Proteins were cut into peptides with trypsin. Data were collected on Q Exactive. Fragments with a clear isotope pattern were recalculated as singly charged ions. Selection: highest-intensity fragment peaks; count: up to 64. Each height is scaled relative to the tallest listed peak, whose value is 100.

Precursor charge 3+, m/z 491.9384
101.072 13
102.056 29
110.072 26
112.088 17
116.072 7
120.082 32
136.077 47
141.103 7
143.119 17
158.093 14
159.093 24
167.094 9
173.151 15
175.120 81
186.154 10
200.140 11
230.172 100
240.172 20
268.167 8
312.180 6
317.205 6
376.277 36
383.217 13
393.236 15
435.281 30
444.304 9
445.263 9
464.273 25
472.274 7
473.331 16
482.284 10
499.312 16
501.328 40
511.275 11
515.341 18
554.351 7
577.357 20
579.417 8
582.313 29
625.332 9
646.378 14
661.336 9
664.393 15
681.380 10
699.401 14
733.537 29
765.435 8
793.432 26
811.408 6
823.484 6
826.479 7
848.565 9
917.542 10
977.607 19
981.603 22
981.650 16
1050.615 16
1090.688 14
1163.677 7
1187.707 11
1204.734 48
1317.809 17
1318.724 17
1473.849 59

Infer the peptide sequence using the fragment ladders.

The precursor at m/z 491.9384 with charge 3+ has a neutral mass of 1472.793 Da.

y series (read from the C-terminus; start 19.018, water plus a proton):
y1 175.120: +156.102 = R
y2 312.180: +137.060 = H
y3 383.217: +71.037 = A
y4 511.275: +128.058 = Q
y5 582.313: +71.038 = A
y6 681.380: +99.067 = V
Going from the last y ion to the whole peptide (MH+): 792.42 = a stretch of undetermined residues

b ladder, read from the N-terminal end, beginning with a proton (1.007):
b1 393.236: +392.229 = Y with the terminal +229.16
b2 464.273: +71.037 = A
b3 577.357: +113.084 = L/I
b4 664.393: +87.036 = S
b5 793.432: +129.039 = E

The match is [TMT6plex]-YALSEVAQAHR (calculated mass 1472.794 Da). The mass differences alone cannot distinguish L from I.

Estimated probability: 0.99
Peak labels:
| m/z | ion |
|---|---|
| 175.12 | y1 |
| 312.18 | y2 |
| 383.22 | y3 |
| 511.28 | y4 |
| 582.31 | y5 |
| 681.38 | y6 |
| 393.24 | b1 |
| 464.27 | b2 |
| 577.36 | b3 |
| 664.39 | b4 |
| 793.43 | b5 |
| 158.09 | y1-NH3 |
| 646.38 | b4-H2O |
| 765.44 | a5 |
| 101.07 | imm. Q |
| 102.06 | imm. E |
| 110.07 | imm. H |
| 112.09 | imm. R-NH3 |
| 136.08 | imm. Y |
| 230.17 | tag ion |